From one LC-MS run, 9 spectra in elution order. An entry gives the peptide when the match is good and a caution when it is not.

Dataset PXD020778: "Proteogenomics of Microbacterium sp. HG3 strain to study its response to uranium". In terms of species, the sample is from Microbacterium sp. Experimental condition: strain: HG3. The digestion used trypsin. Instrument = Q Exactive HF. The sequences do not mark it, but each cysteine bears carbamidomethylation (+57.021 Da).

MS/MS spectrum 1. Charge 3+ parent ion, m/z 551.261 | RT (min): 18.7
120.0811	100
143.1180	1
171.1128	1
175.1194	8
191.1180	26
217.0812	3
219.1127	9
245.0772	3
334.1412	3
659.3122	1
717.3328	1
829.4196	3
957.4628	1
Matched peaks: 120.0811 = immonium F, 191.1180 = a2, 219.1127 = b2, 175.1194 = y1, 334.1412 = b3, 217.0812 = int. SE, 829.4196 = y7-NH3, 245.0772 = int. DE, 717.3328 = y13²⁺, 659.3122 = y5-NH3, 957.4628 = y9-NH3, 143.1180 = int. GL-CO, 171.1128 = int. GL
Peptide candidates: {"FADENTGAGLSERER": 0.60}

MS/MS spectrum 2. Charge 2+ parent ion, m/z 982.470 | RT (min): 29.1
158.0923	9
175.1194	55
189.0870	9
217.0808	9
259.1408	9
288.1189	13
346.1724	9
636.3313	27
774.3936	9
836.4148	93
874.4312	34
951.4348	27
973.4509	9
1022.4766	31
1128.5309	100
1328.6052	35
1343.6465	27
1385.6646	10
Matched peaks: 1128.5309 = b11, 836.4148 = y8, 175.1194 = y1, 1328.6052 = b13, 874.4312 = y17²⁺, 1022.4766 = y10, 951.4348 = y9, 636.3313 = y6, 288.1189 = b3, 973.4509 = parent-H2O²⁺, 217.0808 = b2, 158.0923 = y1-NH3, 774.3936 = y15²⁺, 346.1724 = y3-NH3, 259.1408 = y2-NH3, 189.0870 = a2
Peptide candidates: {"TDAEAGQLRADAETTASTR": 0.90}
Chemical formula: C77H130N26O34

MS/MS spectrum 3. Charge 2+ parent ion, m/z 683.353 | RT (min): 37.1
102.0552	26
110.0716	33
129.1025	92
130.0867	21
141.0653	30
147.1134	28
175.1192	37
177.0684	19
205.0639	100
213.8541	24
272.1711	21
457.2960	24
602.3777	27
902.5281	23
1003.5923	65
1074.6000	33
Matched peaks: 205.0639 = b2, 129.1025 = y1-H2O, 1003.5923 = y10, 1074.6000 = y11, 141.0653 = b2-CH4SO, 147.1134 = y1, 602.3777 = y6, 902.5281 = y9, 130.0867 = y1-NH3, 177.0684 = a2
Peptide candidates: {"M(ox)GSATTQALAASIK": 0.90}
Chemical formula: C56H100N16O21S

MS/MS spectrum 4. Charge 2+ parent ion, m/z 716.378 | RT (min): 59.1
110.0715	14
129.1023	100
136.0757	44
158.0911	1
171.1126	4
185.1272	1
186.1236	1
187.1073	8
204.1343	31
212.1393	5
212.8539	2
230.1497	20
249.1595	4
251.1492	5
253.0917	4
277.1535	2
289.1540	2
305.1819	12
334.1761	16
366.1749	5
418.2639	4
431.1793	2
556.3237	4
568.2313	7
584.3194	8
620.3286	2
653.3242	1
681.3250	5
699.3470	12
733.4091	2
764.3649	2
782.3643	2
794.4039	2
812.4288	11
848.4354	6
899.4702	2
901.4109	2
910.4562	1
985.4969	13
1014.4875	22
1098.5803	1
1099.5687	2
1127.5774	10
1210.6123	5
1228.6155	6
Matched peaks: 136.0757 = immonium Y, 204.1343 = y2, 1014.4875 = b9, 230.1497 = int. TK, 334.1761 = b3, 110.0715 = immonium H, 985.4969 = y9, 699.3470 = b6, 305.1819 = y3, 812.4288 = b7, 1127.5774 = b10, 584.3194 = b5, 187.1073 = y2-NH3, 848.4354 = y8, 1228.6155 = b11, 1210.6123 = b11-H2O, 366.1749 = int. LHD, 251.1492 = int. LH, 212.1393 = int. TK-H2O, 253.0917 = int. HD, 171.1126 = b2, 418.2639 = y4, 249.1595 = int. YL-CO, 556.3237 = a5, 733.4091 = y7, 620.3286 = y6, 899.4702 = b8, 431.1793 = int. DISD, 277.1535 = int. YL, 1098.5803 = y10, 186.1236 = y2-H2O
Peptide candidates: {"IGYLHDISDITKG": 0.99}
Chemical formula: C64H102N16O21

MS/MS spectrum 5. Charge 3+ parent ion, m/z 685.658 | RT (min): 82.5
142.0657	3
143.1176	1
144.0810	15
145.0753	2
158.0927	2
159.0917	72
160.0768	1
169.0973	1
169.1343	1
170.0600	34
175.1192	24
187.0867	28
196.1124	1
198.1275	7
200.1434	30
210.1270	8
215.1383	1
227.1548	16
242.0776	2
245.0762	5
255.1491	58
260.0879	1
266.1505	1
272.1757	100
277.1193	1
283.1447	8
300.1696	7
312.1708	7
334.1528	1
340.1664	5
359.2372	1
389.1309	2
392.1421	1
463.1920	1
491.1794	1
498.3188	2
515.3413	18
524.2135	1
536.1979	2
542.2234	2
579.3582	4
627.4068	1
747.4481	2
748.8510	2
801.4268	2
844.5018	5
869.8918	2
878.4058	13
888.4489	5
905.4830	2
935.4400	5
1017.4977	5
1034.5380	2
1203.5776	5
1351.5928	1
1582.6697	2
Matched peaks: 272.1757 = a2, 159.0917 = immonium W, 175.1192 = y1, 515.3413 = y4, 878.4058 = y15²⁺, 300.1696 = b2, 888.4489 = y8-NH3, 1017.4977 = y9-NH3, 245.0762 = int. DE, 1203.5776 = y10-NH3, 389.1309 = int. GSDE, 748.8510 = y12²⁺, 498.3188 = y4-NH3, 242.0776 = int. GSD-H2O, 1034.5380 = y9, 801.4268 = y7-NH3, 905.4830 = y8, 158.0927 = y1-NH3, 869.8918 = y15-NH3²⁺, 334.1528 = int. FW, 260.0879 = int. GSD, 277.1193 = int. EF
Peptide candidates: {"WIGSDEFWESSTDALRR": 0.90}
Chemical formula: C91H131N25O30

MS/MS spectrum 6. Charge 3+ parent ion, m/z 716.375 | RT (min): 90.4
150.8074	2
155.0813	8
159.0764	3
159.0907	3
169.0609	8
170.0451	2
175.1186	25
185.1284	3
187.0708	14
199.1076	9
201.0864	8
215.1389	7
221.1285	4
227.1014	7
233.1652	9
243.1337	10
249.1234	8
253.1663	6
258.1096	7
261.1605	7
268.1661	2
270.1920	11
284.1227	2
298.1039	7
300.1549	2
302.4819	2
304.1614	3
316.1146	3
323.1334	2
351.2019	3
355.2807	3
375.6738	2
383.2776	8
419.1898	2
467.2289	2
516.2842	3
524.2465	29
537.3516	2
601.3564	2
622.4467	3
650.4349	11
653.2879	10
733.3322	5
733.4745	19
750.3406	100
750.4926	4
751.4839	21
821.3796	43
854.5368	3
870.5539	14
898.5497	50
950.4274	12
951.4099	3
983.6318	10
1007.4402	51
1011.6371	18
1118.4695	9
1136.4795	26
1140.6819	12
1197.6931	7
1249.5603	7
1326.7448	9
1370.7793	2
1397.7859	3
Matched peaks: 750.3406 = y6, 1007.4402 = y9, 898.5497 = b8, 821.3796 = y7, 524.2465 = y4, 1136.4795 = y10, 175.1186 = y1, 751.4839 = b7, 733.4745 = b7-H2O, 1011.6371 = b9, 870.5539 = a8, 187.0708 = int. EG, 1140.6819 = b10, 950.4274 = y8, 270.1920 = b2, 650.4349 = b6, 653.2879 = y5, 243.1337 = int. LE, 199.1076 = int. PE-CO, 233.1652 = int. FL-CO, 1326.7448 = b12, 1118.4695 = y10-H2O, 383.2776 = b3, 201.0864 = int. EA, 249.1234 = int. TF, 155.0813 = int. PG, 169.0609 = int. EG-H2O, 261.1605 = int. FL, 215.1389 = int. LT, 298.1039 = int. EGE-H2O, 1197.6931 = b11, 258.1096 = int. GEA, 1249.5603 = y11, 227.1014 = int. PE, 253.1663 = b2-NH3, 221.1285 = int. TF-CO, 1397.7859 = b13, 159.0764 = int. EG-CO, 304.1614 = y2, 316.1146 = int. EGE, 355.2807 = a3, 516.2842 = int. PGLTF, 537.3516 = b5, 467.2289 = y3, 300.1549 = int. LEG, 268.1661 = int. IPG, 284.1227 = int. PEG, 375.6738 = y6²⁺
Peptide candidates: {"IRIPGLTFLEGEAPEGYER": 0.99}
Chemical formula: C97H151N25O30
From protein: DNA-directed RNA polymerase subunit beta' (rpoC, A0AAJ5VCT3)

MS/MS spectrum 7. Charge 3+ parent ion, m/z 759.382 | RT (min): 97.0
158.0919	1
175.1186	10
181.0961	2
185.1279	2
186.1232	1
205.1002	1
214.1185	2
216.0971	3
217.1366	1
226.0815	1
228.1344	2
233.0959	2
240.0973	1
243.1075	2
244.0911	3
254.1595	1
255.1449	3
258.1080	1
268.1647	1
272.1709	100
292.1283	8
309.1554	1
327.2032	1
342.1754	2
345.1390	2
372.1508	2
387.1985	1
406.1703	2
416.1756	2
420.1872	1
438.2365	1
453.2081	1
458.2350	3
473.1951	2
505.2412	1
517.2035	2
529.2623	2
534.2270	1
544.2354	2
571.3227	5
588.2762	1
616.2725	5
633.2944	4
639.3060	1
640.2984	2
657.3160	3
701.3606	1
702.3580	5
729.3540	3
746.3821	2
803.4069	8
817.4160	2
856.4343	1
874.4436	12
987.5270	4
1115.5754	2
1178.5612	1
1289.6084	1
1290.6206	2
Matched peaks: 272.1709 = y2, 874.4436 = y8, 175.1186 = y1, 292.1283 = b3, 803.4069 = y7, 702.3580 = y6, 571.3227 = y5, 616.2725 = b6-NH3, 633.2944 = b6, 987.5270 = y9, 255.1449 = y2-NH3, 458.2350 = y4, 729.3540 = b7-NH3, 244.0911 = int. NE, 216.0971 = int. TN, 372.1508 = int. NEQ, 416.1756 = int. ATNE, 243.1075 = int. QN, 342.1754 = int. QNV, 345.1390 = int. TNE, 473.1951 = int. TNEQ, 746.3821 = b7, 214.1185 = int. NV, 1290.6206 = b12 13C, 406.1703 = int. YQN, 517.2035 = b5-NH3, 817.4160 = b8, 185.1279 = int. LA, 1115.5754 = y10, 233.0959 = int. TM, 254.1595 = y2-H2O, 240.0973 = int. EQ-H2O, 226.0815 = int. NE-H2O, 186.1232 = int. NV-CO, 258.1080 = int. EQ, 387.1985 = y3, 205.1002 = int. TM-CO, 1289.6084 = b12, 856.4343 = y8-H2O, 420.1872 = b4, 505.2412 = int. YQNV, 158.0919 = y1-NH3, 327.2032 = int. NVL, 534.2270 = b5
Peptide candidates: {"GAYQNVLATNEQIATMIADPR": 0.99}
Chemical formula: C97H158N28O33S

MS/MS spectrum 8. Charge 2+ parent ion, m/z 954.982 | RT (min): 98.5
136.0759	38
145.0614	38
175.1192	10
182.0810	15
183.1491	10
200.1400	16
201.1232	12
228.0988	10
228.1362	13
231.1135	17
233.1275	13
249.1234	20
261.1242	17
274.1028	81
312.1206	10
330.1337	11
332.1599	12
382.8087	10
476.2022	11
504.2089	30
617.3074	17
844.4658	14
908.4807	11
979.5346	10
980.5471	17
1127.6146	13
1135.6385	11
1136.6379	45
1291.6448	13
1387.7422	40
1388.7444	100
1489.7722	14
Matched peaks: 274.1028 = b3, 1387.7422 = y13, 136.0759 = immonium Y, 145.0614 = b2, 504.2089 = b5-H2O, 617.3074 = y6, 182.0810 = y1, 228.1362 = int. AGV, 1127.6146 = y11, 332.1599 = int. PYA
Peptide candidates: {"SGEFTPYANVILHAGVAY": 0.90}
Chemical formula: C89H129N21O26
From protein: D-ribose pyranase (rbsD, A0AAD3X2L1)

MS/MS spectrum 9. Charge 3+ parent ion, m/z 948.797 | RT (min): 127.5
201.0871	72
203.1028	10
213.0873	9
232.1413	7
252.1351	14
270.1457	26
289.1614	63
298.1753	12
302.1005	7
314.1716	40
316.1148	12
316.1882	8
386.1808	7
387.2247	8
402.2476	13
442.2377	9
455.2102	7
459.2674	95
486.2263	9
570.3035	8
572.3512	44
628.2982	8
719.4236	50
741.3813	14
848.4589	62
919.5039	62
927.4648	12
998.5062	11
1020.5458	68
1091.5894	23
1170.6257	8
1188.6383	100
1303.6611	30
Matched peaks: 1188.6383 = y12, 459.2674 = y5, 201.0871 = b2, 1020.5458 = y10, 289.1614 = y3, 848.4589 = y8, 919.5039 = y9, 719.4236 = y7, 572.3512 = y6, 314.1716 = b3, 1303.6611 = y13, 270.1457 = int. PAT, 1091.5894 = y11, 252.1351 = int. PAT-H2O, 741.3813 = b8, 402.2476 = y4, 927.4648 = b9, 316.1148 = int. DAE, 998.5062 = b10, 442.2377 = y5-NH3, 213.0873 = int. DP, 1170.6257 = y12-H2O, 386.1808 = int. AGAW, 302.1005 = int. DDA, 232.1413 = y2
Peptide candidates: {"AELLDAGAWALDDAEDPATAEFLGLGGR": 0.99}
Chemical formula: C125H190N32O44